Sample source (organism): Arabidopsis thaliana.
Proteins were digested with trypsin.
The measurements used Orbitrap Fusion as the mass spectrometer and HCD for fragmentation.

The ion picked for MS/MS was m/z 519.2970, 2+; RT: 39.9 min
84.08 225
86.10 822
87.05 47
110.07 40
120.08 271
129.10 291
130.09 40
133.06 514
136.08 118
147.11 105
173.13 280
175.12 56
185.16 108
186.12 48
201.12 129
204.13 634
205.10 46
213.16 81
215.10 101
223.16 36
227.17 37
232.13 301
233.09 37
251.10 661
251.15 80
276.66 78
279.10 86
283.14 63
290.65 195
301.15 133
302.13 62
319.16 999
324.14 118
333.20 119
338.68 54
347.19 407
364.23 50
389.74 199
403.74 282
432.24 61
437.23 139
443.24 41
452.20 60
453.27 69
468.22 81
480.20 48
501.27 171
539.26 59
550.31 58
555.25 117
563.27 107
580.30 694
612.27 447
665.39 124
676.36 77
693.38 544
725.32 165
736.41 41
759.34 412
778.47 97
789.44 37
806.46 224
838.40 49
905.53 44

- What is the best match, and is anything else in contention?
  KQWHIIVN
Confidence: 95%

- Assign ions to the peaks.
  immonium L/I 86.10; b4 580.30; b5 693.38; y1 133.06; b5^2+ 347.19; y2 232.13; b6^2+ 403.74; immonium K-NH3 84.08; b6 806.46; b4^2+ 290.65; WHI internal 437.23; a5 665.39; b4-NH3 563.27; y2-NH3 215.10; a6 778.47; b5-NH3 676.36; b7^2+ 453.27; QWH internal 452.20; WHII internal 550.31; b5-NH3^2+ 338.68; HII internal 364.23; immonium N 87.05; b7 905.53; b3 443.24; immonium H 110.07; b6-NH3 789.44